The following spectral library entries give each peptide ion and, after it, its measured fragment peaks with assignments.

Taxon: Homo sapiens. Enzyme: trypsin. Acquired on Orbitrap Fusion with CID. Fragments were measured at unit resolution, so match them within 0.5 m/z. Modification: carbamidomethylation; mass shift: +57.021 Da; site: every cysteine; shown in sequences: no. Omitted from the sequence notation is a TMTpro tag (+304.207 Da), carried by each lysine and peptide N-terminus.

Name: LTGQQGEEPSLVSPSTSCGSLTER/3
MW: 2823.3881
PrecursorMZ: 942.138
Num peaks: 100
397.2 6
405.3 4 y3
418.4 4 b1
459.4 10
466.2 3
483.3 7
484.2 18
490.2 4
574.3 9 b8++
588.9 4
597.9 21 y11++
622.8 8 b9++
641.4 22 y12++
642.2 3
657.4 8
662.3 5 y6
666.8 6
691.0 4 y13++
699.9 6
709.4 4
713.2 10
714.0 42
714.9 15
723.0 12 b11++
723.9 5
749.5 27
761.0 4
772.7 57 b12++
773.8 6
787.9 11
789.5 58
790.4 5
793.5 4
806.8 4
808.2 3
813.7 16
816.1 17 b13++
816.9 4
822.4 8 y7
823.3 5 y7 isotope
827.0 7
827.9 5
831.0 4
832.7 5
839.7 38 y16++
840.5 3
844.5 5
846.0 4
851.1 6
856.1 5
860.4 6
865.4 5
871.6 11 b6-H2O
875.3 6
885.1 4
888.6 5
891.5 4
896.9 4
898.6 4
902.1 5
904.5 9
909.3 6
911.8 6
915.6 100
917.1 4
921.0 9
924.5 13
925.7 8
930.3 11
968.4 6 y18++
974.5 4
982.2 4
995.6 5
1010.4 8 y9
1011.5 4 y9 isotope
1017.6 4
1018.5 13 b7
1055.1 3
1063.6 4
1147.6 56 b8
1148.6 19 b8 isotope
1149.6 4
1183.9 21
1184.6 11
1194.6 27 y11
1195.6 15 y11 isotope
1196.8 4
1202.7 4
1281.6 58 y12
1282.6 31 y12 isotope
1283.7 8
1325.8 7 b23++
1380.6 4 y13
1382.6 4
1444.7 4 b11
1543.8 15 b12
1544.8 10 b12 isotope
1630.9 7 b13
1631.8 6 b13 isotope
1677.6 4
How sure: 99%